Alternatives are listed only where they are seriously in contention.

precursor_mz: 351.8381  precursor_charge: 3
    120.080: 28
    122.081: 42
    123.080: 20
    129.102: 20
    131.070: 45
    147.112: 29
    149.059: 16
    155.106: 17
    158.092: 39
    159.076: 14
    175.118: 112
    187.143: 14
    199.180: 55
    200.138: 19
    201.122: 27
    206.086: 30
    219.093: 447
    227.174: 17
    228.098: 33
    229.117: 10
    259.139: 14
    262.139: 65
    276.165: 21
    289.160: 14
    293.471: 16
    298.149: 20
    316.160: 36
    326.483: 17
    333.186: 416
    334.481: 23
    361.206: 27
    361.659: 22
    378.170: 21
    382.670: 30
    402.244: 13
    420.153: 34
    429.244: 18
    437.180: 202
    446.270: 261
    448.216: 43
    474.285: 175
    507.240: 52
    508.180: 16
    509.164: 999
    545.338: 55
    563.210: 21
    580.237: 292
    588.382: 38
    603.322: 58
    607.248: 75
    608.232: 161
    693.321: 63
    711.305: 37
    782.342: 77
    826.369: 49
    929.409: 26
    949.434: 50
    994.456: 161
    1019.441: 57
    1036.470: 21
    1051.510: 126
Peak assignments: y1-NH3 = 158.092 | int GT = 159.076 | y1 = 175.118 | a2 = 200.138 | y2-NH3 = 259.139 | y2 = 276.165 | y3-NH3 = 316.160 | y3 = 333.186 | y7++ = 378.170 | y4-NH3 = 429.244 | y4 = 446.270 | b5 = 509.164 | y5 = 545.338 | a6 = 580.237 | b6 = 608.232 | y8 = 826.369
Peptide call: NLAGDVIGTR plus a calcium ion in place of two protons (+37.947 Da), site not determined - highly likely, 90%

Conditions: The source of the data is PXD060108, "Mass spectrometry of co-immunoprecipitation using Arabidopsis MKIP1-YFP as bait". organism=Arabidopsis thaliana. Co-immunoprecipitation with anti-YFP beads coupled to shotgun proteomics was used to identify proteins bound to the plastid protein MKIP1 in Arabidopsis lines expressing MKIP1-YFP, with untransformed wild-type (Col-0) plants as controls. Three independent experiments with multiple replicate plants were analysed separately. Soluble leaf proteins immunoprecipitated with anti-YFP µMACS beads; TCA precipitation, microwave trypsin digestion, optional Phoenix cleanup; nanoAcquity C18 90-min gradient, Q Exactive DDA top12 HCD; MaxQuant. The sample: strain: Col-0; extract: anti-YFP co-immunoprecipitate. enzyme=trypsin. Spectra were acquired on Q Exactive. Fragment m/z values are singly charged equivalents where a charge could be assigned, and as recorded otherwise.